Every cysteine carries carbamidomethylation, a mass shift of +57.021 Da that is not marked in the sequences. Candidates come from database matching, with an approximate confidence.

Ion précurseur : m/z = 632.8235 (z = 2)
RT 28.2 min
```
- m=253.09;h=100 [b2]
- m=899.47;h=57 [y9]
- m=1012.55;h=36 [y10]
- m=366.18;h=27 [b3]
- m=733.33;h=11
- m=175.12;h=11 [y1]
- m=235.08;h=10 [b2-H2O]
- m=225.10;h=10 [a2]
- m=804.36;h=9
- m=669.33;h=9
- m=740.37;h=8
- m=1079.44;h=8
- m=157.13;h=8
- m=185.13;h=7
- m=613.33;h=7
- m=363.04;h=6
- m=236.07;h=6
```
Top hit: DHIGGTAPNQVR
Confidence: high, 90%
PTMs: none | Theoretical neutral mass: 1263.6320 Da | Mass error: +0.4 ppm | Backbone bonds with an ion: 3 of 11 | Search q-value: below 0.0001 | Protein match: Argininosuccinate lyase (argH, P50987) | Protein's organism: Pseudomonas aeruginosa | Order taken from the database: D1-H2, G4-V11

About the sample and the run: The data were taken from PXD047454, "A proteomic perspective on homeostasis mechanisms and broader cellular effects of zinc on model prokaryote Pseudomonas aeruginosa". Sample species: Pseudomonas aeruginosa PAO1. Cell pellets lysed in HEPES/SDS, benzonase, DTT/iodoacetamide, magnetic bead (SP3-like) clean-up, trypsin digestion; C18 nanoLC 240-min gradient on Q Exactive, DDA top10 and DIA 24 m/z windows. The sample: material: cells; medium: M9 minimal medium; time: 16 h (mid-log phase). Proteolysis was carried out with trypsin. Measurements were performed with Q Exactive as the instrument.